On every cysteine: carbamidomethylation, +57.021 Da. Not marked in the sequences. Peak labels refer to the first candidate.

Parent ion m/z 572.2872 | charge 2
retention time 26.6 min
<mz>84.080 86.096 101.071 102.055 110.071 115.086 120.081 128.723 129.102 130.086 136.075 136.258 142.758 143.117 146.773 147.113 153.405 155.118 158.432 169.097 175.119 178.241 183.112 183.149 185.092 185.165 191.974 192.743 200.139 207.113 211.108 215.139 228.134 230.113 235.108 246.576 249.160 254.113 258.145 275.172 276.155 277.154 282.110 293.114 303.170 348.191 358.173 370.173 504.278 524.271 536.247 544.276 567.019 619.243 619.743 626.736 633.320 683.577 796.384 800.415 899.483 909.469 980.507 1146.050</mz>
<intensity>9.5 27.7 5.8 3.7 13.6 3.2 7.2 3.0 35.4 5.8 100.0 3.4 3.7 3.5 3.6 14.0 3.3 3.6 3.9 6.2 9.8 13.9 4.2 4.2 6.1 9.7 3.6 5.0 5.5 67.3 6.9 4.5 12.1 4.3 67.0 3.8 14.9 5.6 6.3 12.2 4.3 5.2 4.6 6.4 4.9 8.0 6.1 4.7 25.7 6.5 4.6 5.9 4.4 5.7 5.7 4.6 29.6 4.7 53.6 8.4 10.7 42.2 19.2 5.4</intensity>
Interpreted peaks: 147.113 y1; 275.172 y2; 504.278 y4; 633.320 y5; 796.384 y6; 909.469 y7; 980.507 y8; 235.108 b2; 348.191 b3; 129.102 y1-H2O; 130.086 y1-NH3; 258.145 y2-NH3; 207.113 a2; 230.113 int TQ; 249.160 int LY-CO; 277.154 int LY; 293.114 int YE; 358.173 int TQQ; 84.080 imm K-NH3; 86.096 imm L/I; 101.071 imm Q; 102.055 imm E; 136.075 imm Y
Call: YALYETQQK [firm]
Theoretical neutral mass: 1142.5608 Da; Mass error: -0.8 ppm; Matched intensity: 71%; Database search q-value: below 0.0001; Measured neutral mass: 1142.560 Da

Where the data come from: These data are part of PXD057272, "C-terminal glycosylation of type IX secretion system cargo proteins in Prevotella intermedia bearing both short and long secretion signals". Taxonomy: Prevotella intermedia ATCC 25611 = DSM 20706. The sample: strain: ATCC 25611; medium: brain-heart infusion and tryptic soy broth with hemin, vitamin K and cysteine; time: 24 h growth. Cleaved with trypsin. Which instrument? Orbitrap Fusion Lumos.